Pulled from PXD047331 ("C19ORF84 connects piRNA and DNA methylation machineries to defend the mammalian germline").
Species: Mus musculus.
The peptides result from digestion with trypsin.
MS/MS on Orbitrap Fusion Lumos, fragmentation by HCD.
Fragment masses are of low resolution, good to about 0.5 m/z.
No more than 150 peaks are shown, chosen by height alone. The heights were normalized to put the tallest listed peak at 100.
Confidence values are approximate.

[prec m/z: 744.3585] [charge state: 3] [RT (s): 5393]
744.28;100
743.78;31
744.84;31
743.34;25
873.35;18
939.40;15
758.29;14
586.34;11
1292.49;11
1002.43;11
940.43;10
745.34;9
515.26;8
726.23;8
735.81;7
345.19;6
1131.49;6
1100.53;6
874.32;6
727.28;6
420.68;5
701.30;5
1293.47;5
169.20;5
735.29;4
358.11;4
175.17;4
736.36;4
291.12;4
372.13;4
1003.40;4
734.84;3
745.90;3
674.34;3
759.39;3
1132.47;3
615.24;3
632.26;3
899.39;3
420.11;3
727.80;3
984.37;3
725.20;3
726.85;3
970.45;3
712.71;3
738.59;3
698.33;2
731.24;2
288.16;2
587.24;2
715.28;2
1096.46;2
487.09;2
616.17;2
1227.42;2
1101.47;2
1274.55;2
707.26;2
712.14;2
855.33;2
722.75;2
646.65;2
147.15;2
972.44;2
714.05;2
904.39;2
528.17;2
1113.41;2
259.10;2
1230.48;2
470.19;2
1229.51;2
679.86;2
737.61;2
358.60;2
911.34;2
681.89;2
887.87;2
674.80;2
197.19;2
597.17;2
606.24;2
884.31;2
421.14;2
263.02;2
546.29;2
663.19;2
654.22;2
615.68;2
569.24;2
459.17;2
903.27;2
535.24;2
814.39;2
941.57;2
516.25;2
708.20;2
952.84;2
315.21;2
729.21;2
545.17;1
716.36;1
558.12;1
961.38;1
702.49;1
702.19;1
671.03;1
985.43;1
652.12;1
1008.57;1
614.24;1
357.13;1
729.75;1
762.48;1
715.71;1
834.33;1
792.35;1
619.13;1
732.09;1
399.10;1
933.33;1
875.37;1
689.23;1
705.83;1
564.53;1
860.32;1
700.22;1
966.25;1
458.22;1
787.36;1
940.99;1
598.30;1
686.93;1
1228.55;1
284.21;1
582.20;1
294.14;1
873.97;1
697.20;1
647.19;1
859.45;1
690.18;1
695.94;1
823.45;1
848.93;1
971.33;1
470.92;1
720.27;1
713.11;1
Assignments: y1+ at 175.17, y2+ at 288.16, y3+ at 345.19, y4+ at 458.22, y6+ at 586.34, y7+ at 701.30, y8+ at 758.29, y9+ at 873.35, y10+ at 1002.43, y11+ at 1131.49, y13++ at 695.94, b11+ at 1100.53, b12+ at 1229.51, b12++ at 615.24, b13++ at 679.86, b20++ at 972.44, y9-H2O+ at 855.33, y5+ or b5+ at 515.26, p-H2O+++ at 738.59, y6+ isotope at 587.24, y7+ isotope at 702.19, y8+ isotope at 759.39, y10+ isotope at 1003.40, b11+ isotope at 1101.47, y11+ isotope at 1132.47
Call: KGISQ(+0.98)TGAPVC(+57.02)EEDGDAGLGIR
Estimated probability: 50%
Lower-ranked matches: none
Neutral mass: 2230.054 Da